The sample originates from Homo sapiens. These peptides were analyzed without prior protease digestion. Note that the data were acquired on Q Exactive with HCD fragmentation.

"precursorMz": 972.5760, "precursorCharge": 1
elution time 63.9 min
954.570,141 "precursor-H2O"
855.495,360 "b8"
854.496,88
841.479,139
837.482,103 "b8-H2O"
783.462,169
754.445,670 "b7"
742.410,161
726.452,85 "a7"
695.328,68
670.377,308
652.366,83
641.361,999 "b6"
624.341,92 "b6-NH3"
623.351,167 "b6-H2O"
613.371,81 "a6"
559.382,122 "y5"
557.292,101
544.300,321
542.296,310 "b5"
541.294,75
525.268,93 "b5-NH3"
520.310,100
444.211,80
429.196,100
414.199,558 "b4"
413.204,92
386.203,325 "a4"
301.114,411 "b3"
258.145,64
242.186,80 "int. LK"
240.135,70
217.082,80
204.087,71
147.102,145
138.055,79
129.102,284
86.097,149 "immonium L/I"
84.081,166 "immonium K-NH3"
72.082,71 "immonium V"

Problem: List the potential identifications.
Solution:
1. GENLKVLTV - firm

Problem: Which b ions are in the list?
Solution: b3, b4, b5, b6, b7 and b8.

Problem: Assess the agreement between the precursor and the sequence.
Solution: Theoretical m/z = 972.5724, thus error = +3.7 ppm.